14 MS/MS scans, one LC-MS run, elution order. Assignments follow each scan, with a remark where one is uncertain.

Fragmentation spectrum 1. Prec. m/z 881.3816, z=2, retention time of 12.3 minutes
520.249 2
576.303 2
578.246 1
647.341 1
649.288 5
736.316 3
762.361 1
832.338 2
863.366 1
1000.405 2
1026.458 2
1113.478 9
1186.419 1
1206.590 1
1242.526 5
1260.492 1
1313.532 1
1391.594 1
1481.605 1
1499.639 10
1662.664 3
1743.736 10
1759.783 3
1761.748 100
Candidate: VYADAESTM(+31.99)DASAAEAK (fairly high)
Calculated mass: 1760.7411 Da; Bonds covered: 9 of 16; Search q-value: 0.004; Measured neutral mass: 1760.749 Da
Peak identities: 520.249 is b5 | 576.303 is y6 | 647.341 is y7 | 649.288 is b6 | 736.316 is b7 | 762.361 is y8 | 1000.405 is b9 | 1026.458 is y10 | 1113.478 is y11 | 1242.526 is y12 | 1313.532 is y13 | 1481.605 is y15-H2O | 1499.639 is y15 | 1662.664 is y16

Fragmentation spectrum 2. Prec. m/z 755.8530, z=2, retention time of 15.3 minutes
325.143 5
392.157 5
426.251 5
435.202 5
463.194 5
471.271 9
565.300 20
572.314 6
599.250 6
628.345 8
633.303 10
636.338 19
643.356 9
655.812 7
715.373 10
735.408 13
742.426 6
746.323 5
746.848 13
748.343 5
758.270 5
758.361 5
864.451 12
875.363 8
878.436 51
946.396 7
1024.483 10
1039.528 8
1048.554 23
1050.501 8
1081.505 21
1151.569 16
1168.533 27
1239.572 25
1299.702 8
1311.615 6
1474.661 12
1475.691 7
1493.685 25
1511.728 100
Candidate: EAAASGC(+57.02)EVAPSSFK (high)
Calculated mass: 1509.6770 Da; Bonds covered: 9 of 14; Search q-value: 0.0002; Measured neutral mass: 1509.691 Da
Peak identities: 565.300 is y5 | 636.338 is y6 | 655.812 is y13^2+ | 735.408 is y7 | 746.848 is parent-H2O^2+ | 864.451 is y8 | 875.363 is b9 | 946.396 is b10 | 1024.483 is y9 | 1081.505 is y10 | 1168.533 is y11 | 1239.572 is y12

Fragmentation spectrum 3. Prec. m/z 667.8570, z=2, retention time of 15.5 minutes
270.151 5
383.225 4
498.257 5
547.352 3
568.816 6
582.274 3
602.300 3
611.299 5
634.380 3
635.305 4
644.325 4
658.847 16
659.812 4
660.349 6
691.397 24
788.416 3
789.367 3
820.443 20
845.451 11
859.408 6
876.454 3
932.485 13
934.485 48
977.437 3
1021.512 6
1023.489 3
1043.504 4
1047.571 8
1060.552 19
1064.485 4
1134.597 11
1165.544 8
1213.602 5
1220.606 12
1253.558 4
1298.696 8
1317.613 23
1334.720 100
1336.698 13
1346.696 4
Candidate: LSSINEGSTVTVK (fairly high)
Calculated mass: 1333.7089 Da; Bonds covered: 7 of 12; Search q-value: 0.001; Measured neutral mass: 1333.699 Da
Peak identities: 383.225 is b4-H2O | 498.257 is b5-NH3 | 547.352 is y5 | 634.380 is y6 | 644.325 is b6 | 658.847 is parent-H2O^2+ | 691.397 is y7 | 820.443 is y8 | 934.485 is y9 | 1047.571 is y10 | 1134.597 is y11 | 1334.720 is parent

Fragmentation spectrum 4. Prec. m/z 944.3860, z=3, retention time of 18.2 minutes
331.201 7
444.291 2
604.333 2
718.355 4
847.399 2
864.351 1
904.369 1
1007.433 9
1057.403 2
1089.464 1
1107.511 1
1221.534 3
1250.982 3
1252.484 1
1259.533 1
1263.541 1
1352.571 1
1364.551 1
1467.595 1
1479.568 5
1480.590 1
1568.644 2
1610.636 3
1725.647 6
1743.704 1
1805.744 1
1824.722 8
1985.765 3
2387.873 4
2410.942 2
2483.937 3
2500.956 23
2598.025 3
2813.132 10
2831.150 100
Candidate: YAATGHDTGNTC(+71.04)TDMDVC(+57.02)ENC(+57.02)LPSK (medium)
Measured neutral mass: 2830.136 Da
Peak identities: 331.201 is y3 | 718.355 is y6 | 847.399 is y7 | 1007.433 is y8 | 1057.403 is b19^2+ | 1089.464 is b11 | 1221.534 is y10 | 1250.982 is b22^2+ | 1352.571 is y11 | 1364.551 is b13 | 1467.595 is y12 | 1568.644 is y13 | 1610.636 is b15 | 1725.647 is b16 | 1824.722 is b17 | 2387.873 is b21 | 2483.937 is b22-NH3 | 2500.956 is b22 | 2598.025 is b23 | 2831.150 is parent

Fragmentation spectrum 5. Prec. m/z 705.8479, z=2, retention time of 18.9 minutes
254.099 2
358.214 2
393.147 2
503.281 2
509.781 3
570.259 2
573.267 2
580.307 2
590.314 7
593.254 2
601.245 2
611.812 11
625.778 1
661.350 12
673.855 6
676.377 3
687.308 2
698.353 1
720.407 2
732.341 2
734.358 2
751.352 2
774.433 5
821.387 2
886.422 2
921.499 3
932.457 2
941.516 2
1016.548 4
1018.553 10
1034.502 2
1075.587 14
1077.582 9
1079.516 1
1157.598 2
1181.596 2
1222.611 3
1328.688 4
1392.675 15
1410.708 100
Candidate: STM(+15.99)GPFIASQ(+0.98)QVK (low) or STM(+15.99)GPFIASQQ(+0.98)VK (low)
The peaks do not settle the modification site.
Measured neutral mass: 1409.681 Da
Peak identities, taking the likeliest candidate: 358.214 is internal PFI | 393.147 is b4 | 503.281 is y4 | 509.781 is y9^2+ | 573.267 is b6-CH4SO | 590.314 is y5 | 611.812 is y11^2+ | 661.350 is y6 | 732.341 is b7-H2O | 774.433 is y7 | 821.387 is b8 | 921.499 is y8 | 1018.553 is y9 | 1075.587 is y10 | 1222.611 is y11

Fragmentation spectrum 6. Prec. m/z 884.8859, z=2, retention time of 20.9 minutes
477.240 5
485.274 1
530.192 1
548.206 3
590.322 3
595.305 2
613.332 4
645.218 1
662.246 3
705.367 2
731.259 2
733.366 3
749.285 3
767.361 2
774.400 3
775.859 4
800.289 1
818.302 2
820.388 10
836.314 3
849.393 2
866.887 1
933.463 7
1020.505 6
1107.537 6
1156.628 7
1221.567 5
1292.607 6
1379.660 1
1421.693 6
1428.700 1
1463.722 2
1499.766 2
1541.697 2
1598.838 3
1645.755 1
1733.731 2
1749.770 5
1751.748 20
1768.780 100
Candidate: SMEQ(+0.98)ANSSLDDLGSSAR (fairly high)
Calculated mass: 1767.7581 Da; Bonds covered: 10 of 16; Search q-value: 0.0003; Measured neutral mass: 1767.757 Da
Peak identities: 477.240 is y5 | 530.192 is b5-H2O | 548.206 is b5 | 590.322 is y6 | 645.218 is b6-NH3 | 662.246 is b6 | 705.367 is y7 | 731.259 is b7-H2O | 749.285 is b7 | 775.859 is y15^2+ | 818.302 is b8-H2O | 820.388 is y8 | 836.314 is b8 | 933.463 is y9 | 1020.505 is y10 | 1107.537 is y11 | 1221.567 is y12 | 1292.607 is y13 | 1768.780 is parent

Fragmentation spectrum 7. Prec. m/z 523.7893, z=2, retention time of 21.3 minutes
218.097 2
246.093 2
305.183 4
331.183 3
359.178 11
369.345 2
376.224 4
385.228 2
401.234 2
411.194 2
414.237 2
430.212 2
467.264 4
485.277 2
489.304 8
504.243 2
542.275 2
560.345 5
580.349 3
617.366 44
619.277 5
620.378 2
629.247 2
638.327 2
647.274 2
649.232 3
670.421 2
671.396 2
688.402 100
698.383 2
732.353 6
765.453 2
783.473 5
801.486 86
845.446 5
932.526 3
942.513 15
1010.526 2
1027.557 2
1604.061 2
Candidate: NMLAGALATGK (high)
Calculated mass: 1045.5590 Da; Bonds covered: 8 of 10; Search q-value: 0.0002; Measured neutral mass: 1045.564 Da
Peak identities: 218.097 is a2 | 246.093 is b2 | 305.183 is y3 | 331.183 is a3 | 359.178 is b3 | 376.224 is y4 | 430.212 is b4 | 489.304 is y5 | 560.345 is y6 | 617.366 is y7 | 688.402 is y8 | 783.473 is y9-H2O | 801.486 is y9 | 932.526 is y10

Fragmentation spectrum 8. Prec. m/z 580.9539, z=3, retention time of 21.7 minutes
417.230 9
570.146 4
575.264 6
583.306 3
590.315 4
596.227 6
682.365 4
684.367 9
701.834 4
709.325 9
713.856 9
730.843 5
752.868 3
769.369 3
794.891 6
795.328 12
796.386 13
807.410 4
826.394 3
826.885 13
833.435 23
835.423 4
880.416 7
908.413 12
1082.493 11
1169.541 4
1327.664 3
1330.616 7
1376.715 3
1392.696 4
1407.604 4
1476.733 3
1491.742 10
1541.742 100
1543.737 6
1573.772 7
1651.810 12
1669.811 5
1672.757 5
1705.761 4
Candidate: AQDVDHELPM(+15.99)KPITM (fairly high)
Calculated mass: 1739.8222 Da; Bonds covered: 7 of 14; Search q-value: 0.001; Measured neutral mass: 1739.840 Da
Peak identities: 575.264 is parent-NH3^3+ | 713.856 is y12^2+ | 795.328 is b7 | 796.386 is b14^2+ | 826.394 is y14-H2O^2+ | 826.885 is y14-NH3^2+ | 833.435 is y7 | 880.416 is a8 | 908.413 is b8 | 1327.664 is y11 | 1541.742 is y13 | 1573.772 is b14-H2O | 1651.810 is y14-H2O | 1669.811 is y14

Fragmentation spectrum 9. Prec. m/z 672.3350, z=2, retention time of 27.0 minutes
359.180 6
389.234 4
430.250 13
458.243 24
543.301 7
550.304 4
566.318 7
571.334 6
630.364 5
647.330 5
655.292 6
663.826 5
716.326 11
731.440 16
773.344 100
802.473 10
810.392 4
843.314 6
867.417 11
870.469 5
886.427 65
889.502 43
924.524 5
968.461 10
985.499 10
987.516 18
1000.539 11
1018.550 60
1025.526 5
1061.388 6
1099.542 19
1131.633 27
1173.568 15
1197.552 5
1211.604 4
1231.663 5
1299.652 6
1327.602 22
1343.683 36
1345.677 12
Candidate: IMNVIGESVD(-18.01)ER (very low) or IMNVIGES(-18.01)VDER (very low) or IMNVIGESVDE(-18.01)R (very low) or IMNVIGE(-18.01)SVDER (very low)
The peaks do not settle the modification site.
Measured neutral mass: 1342.655 Da
Peak identities, taking the likeliest candidate: 359.180 is b3 | 430.250 is a4 | 458.243 is b4 | 571.334 is b5 | 663.826 is parent-NH3^2+ | 716.326 is y6 | 773.344 is y7 | 886.427 is y8 | 968.461 is y9-NH3 | 985.499 is y9 | 1099.542 is y10

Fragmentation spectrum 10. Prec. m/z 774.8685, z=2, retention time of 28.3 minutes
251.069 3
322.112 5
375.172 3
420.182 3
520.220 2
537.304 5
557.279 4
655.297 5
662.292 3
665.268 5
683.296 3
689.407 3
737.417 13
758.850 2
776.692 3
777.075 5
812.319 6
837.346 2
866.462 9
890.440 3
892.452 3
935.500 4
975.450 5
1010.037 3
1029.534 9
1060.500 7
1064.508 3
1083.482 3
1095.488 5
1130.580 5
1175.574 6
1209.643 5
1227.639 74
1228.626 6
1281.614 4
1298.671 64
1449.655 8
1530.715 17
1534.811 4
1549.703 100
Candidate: SM(+31.99)APTYETVATAFK (fairly high)
Calculated mass: 1547.7178 Da; Bonds covered: 8 of 13; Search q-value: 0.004; Measured neutral mass: 1547.722 Da
Peak identities: 251.069 is b2 | 322.112 is b3 | 520.220 is b5 | 537.304 is y5 | 557.279 is y10-NH3^2+ | 665.268 is b6-H2O | 737.417 is y7 | 812.319 is b7 | 866.462 is y8 | 1029.534 is y9 | 1083.482 is b10 | 1130.580 is y10 | 1209.643 is y11-H2O | 1227.639 is y11 | 1281.614 is y12-NH3 | 1298.671 is y12

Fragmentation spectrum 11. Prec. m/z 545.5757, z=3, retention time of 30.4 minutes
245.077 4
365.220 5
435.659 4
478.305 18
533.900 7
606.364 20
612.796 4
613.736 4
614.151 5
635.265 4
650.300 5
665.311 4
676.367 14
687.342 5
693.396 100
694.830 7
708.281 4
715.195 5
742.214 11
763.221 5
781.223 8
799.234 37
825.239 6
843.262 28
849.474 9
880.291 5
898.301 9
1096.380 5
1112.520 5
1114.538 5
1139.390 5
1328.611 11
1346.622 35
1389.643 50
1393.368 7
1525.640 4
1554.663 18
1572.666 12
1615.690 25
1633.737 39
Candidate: DESEETAGVSQLFAK with an aluminium ion in place of three protons (+23.958 Da); the site is not settled (fairly high)
Measured neutral mass: 1633.705 Da
Peak identities: 245.077 is b2 | 365.220 is y3 | 478.305 is y4 | 606.364 is y5 | 614.151 is b5 | 676.367 is y6-NH3 | 693.396 is y6 | 843.262 is b8

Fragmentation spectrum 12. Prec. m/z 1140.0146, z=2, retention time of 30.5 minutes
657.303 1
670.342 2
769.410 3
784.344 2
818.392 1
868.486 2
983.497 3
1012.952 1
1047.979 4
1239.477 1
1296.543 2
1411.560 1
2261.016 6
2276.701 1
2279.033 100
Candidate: AIAADIDVVDGPNDEGEM(+15.99)FER (fairly high)
Calculated mass: 2278.0060 Da; Bonds covered: 6 of 20; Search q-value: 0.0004; Measured neutral mass: 2278.015 Da
Peak identities: 670.342 is b7 | 769.410 is b8 | 784.344 is y6 | 868.486 is b9 | 983.497 is b10 | 1239.477 is y10 | 1411.560 is y12

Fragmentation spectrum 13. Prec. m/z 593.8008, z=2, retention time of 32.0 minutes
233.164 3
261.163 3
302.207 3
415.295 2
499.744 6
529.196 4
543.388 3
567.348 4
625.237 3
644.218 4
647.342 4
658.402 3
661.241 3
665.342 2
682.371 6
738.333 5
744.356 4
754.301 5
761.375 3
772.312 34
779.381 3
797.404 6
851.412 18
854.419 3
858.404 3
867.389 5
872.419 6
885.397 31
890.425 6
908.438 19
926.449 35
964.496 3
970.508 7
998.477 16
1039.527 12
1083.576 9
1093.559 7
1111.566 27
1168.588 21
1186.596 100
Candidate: FIEDDKILLG, carrying an aluminium ion in place of three protons (+23.958 Da) at an undetermined site (fairly high)
Measured neutral mass: 1185.587 Da
Peak identities: 233.164 is a2 | 261.163 is b2 | 302.207 is y3 | 415.295 is y4 | 499.744 is b8^2+ | 529.196 is b4 | 543.388 is y5 | 644.218 is b5 | 754.301 is b6-H2O | 772.312 is b6 | 867.389 is b7-H2O | 885.397 is b7 | 908.438 is y8-H2O | 926.449 is y8 | 998.477 is b8 | 1039.527 is y9 | 1083.576 is a9 | 1093.559 is b9-H2O | 1111.566 is b9 | 1186.596 is parent

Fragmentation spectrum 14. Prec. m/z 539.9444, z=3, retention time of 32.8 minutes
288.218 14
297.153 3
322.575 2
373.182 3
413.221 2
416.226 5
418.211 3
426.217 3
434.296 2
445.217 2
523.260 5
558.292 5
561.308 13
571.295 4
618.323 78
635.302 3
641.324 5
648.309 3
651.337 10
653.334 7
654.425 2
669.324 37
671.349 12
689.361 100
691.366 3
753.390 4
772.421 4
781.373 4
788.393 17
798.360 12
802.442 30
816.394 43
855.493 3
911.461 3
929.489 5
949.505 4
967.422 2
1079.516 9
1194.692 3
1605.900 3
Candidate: PAGSIDQFLAGSADIR (fairly high)
Calculated mass: 1616.8158 Da; Bonds covered: 6 of 15; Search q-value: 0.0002; Measured neutral mass: 1616.811 Da
Peak identities: 523.260 is b6-H2O | 561.308 is y5 | 618.323 is y6 | 641.324 is a7 | 653.334 is y12^2+ | 669.324 is b7 | 671.349 is y7-H2O | 689.361 is y7 | 788.393 is a8 | 802.442 is y8 | 816.394 is b8 | 911.461 is b9-H2O | 929.489 is b9 | 949.505 is y9

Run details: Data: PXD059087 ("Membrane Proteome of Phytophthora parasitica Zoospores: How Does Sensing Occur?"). The specimen is from Phytophthora nicotianae. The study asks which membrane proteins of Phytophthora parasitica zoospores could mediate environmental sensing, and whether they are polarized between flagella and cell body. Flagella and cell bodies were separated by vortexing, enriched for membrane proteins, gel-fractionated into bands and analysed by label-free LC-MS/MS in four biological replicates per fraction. Flagella and cell bodies separated, membrane proteins enriched (Mem-PER kit), SDS-PAGE gel bands trypsin-digested, C18 desalted; nanoElute C18 Aurora column, timsTOF Pro, positive DDA-PASEF, PEAKS label-free quantification. Conditions of this sample: material: zoospore flagella membrane fraction; time: zoospore stage; medium: V8 liquid medium, then 2% water agar for 7 days, zoospores released in water; extract: membrane-enriched (Mem-PER), SDS-PAGE gel band in-gel tryptic digest. The protease here was trypsin. These spectra were measured on timsTOF Pro.